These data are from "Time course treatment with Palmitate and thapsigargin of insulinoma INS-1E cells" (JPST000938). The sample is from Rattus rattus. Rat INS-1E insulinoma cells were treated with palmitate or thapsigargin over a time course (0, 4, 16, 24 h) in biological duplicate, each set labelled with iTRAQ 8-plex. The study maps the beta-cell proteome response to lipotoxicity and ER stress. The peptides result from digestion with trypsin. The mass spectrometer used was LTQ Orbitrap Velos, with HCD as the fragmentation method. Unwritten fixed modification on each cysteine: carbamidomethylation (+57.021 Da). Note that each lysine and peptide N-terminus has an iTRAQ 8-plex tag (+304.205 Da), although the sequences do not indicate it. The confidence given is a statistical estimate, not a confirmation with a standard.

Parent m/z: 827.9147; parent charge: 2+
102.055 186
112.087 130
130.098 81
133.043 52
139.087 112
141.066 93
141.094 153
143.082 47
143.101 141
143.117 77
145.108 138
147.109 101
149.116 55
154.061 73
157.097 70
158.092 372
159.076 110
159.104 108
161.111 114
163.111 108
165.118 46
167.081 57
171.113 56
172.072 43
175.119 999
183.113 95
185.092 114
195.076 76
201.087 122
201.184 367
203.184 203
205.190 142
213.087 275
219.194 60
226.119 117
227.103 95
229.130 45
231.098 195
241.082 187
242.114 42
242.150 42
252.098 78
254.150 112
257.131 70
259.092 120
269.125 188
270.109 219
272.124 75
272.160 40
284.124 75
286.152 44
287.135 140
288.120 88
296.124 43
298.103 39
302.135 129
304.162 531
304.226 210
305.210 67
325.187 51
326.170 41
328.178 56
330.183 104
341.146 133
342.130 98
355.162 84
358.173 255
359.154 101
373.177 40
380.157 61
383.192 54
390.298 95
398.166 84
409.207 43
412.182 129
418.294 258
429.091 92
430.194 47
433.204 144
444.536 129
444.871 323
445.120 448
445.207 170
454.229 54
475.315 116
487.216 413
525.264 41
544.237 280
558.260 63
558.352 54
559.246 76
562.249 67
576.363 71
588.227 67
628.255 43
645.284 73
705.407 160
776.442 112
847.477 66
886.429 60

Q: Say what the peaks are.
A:
- 175.119: y1
- 304.162: y2
- 158.092: y1-NH3
- 544.237: y4-H2O
- 418.294: b1
- 270.109: internal-GTE-H2O
- 102.055: immonium E
- 705.407: b4
- 433.204: y3
- 287.135: y2-NH3
- 112.087: immonium R-NH3
- 302.135: internal-TEA
- 475.315: b2
- 776.442: b5
- 359.154: internal-GTEA
- 390.298: a1
- 288.120: internal-GTE
- 272.124: internal-EAA
- 284.124: internal-TEA-H2O
- 645.284: y5-CH4SO
- 576.363: b3
- 305.210: tag ion
- 562.249: y4
- 847.477: b6
- 886.429: y8-CH4SO
- 558.352: b3-H2O
- 286.152: y2-H2O
- 242.150: internal-AAV
- 373.177: internal-TEAA

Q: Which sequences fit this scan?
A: LGTEAAVM[Oxidation]EEER
Probability: 0.99

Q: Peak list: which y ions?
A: y1, y2, y3 and y4.

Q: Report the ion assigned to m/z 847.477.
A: m/z 847.477 is b6: the first 6 residues (LGTEAA), charge 1+.

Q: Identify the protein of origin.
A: JmjC domain-containing protein 8 (Jmjd8, Q6AY40, Rattus norvegicus), residues 36 to 47; number of other genes with the same peptide: 1.

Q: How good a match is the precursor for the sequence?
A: Theory gives m/z 827.9166; the error is then -2.3 ppm.